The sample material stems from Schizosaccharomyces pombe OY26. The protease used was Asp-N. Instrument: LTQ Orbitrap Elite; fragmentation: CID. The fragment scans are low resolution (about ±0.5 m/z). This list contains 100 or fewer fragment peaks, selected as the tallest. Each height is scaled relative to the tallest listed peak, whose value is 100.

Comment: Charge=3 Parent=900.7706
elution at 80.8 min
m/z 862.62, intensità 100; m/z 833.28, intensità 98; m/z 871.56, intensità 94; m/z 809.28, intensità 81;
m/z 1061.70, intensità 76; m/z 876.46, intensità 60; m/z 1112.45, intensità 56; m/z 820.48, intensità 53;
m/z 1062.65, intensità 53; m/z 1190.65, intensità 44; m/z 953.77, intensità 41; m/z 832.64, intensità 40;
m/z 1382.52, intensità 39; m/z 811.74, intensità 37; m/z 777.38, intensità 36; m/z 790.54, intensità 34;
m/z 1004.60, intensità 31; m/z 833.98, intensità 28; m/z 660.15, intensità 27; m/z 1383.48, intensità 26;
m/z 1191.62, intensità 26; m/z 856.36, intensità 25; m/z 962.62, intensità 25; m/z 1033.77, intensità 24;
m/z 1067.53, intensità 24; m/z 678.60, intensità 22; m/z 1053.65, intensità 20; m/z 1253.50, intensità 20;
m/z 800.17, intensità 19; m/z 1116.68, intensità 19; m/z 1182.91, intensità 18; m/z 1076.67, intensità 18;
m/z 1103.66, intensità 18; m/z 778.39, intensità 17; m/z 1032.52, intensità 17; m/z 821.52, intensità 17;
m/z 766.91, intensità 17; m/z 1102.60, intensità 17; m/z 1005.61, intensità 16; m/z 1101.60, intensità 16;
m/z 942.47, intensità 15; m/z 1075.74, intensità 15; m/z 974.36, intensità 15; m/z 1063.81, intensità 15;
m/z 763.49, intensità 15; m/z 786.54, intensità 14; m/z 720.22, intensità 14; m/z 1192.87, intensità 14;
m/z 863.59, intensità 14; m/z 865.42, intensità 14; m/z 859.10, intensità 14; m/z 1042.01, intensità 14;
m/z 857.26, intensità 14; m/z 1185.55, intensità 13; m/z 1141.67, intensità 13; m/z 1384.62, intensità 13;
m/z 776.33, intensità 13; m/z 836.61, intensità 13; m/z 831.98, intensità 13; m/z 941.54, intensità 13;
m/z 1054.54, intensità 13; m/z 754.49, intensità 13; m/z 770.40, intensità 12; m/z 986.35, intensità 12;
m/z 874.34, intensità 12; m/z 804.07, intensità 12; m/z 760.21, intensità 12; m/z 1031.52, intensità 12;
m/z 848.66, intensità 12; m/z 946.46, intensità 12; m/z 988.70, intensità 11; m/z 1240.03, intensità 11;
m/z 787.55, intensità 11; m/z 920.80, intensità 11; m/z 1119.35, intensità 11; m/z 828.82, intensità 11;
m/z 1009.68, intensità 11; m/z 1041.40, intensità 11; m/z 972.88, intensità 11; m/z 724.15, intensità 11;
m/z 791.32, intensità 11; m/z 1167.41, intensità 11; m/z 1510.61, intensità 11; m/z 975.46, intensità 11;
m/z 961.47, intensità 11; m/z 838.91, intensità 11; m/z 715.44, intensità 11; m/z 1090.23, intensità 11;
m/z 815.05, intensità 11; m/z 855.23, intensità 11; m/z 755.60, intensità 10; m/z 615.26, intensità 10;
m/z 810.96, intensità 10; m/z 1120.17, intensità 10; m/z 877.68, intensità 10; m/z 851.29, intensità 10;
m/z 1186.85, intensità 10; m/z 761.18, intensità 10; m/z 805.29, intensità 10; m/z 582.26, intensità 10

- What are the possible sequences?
  DSEFASMREEAEKEGKVVRFVGEA
Assignment confidence: near certain
Also possible: none found

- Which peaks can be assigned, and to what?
  660.15 = y12++; 777.38 = y7; 778.39 = y7 M+1; 790.54 = y21+++; 809.28 = b21+++; 820.48 = b14++; 862.62 = y23+++; 876.46 = y8; 962.62 = b17++; 1004.60 = y9; 1005.61 = y9 M+1; 1032.52 = y18++; 1061.70 = y10; 1062.65 = y10 M+1; 1090.23 = b19++; 1190.65 = y11; 1191.62 = y11 M+1; 1253.50 = b11; 1382.52 = b12; 1383.48 = b12 M+1; 1510.61 = b13

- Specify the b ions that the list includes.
  b11, b12, b13, b14, b17, b19 and b21.

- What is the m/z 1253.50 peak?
  The signal at m/z 1253.50 is annotated b11: the first 11 residues (DSEFASMREEA), charge 1+.